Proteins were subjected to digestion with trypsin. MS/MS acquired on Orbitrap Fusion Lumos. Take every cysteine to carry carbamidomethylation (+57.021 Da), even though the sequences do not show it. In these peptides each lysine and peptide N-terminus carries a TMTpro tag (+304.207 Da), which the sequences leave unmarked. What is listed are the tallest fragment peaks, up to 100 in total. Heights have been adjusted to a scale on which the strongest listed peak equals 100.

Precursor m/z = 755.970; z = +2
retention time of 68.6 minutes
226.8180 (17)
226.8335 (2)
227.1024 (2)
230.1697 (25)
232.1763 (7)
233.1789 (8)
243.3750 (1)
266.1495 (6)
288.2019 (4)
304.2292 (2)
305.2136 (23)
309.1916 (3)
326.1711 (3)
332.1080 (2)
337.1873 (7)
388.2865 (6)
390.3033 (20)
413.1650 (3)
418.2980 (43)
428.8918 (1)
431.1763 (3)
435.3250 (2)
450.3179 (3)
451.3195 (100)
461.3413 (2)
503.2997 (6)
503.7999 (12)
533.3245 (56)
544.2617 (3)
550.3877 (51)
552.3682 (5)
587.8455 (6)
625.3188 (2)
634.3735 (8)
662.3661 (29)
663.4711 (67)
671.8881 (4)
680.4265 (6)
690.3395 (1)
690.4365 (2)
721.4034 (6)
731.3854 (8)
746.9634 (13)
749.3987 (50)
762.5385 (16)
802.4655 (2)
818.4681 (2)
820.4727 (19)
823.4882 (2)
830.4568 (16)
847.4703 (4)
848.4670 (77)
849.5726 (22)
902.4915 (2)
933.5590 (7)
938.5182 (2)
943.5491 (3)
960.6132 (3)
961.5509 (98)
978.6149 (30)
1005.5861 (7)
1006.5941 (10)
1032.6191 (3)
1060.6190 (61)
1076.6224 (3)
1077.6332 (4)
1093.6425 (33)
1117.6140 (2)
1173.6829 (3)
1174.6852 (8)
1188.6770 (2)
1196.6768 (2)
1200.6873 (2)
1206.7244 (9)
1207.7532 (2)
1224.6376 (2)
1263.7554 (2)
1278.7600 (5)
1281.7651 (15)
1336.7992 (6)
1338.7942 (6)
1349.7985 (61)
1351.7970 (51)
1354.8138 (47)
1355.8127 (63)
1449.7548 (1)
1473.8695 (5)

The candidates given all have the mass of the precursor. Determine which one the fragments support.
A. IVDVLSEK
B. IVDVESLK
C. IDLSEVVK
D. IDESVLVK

D

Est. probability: 0.99
Ion assignments: 451.3195 = y1+ | 550.3877 = y2+ | 663.4711 = y3+ | 762.5385 = y4+ | 849.5726 = y5+ | 978.6149 = y6+ | 1093.6425 = y7+ | 418.2980 = b1+ | 533.3245 = b2+ | 662.3661 = b3+ | 749.3987 = b4+ | 848.4670 = b5+ | 961.5509 = b6+ | 1060.6190 = b7+ | 1076.6224 = y7-NH3+ | 731.3854 = b4-H2O+ | 830.4568 = b5-H2O+ | 943.5491 = b6-H2O+ | 390.3033 = a1+ | 634.3735 = a3+ | 721.4034 = a4+ | 820.4727 = a5+ | 933.5590 = a6+ | 1032.6191 = a7+ | 746.9634 = precursor-H2O++ | 332.1080 = internal-DES | 431.1763 = internal-DESV | 305.2136 = tag ion | 1077.6332 = y7-NH3+ 13C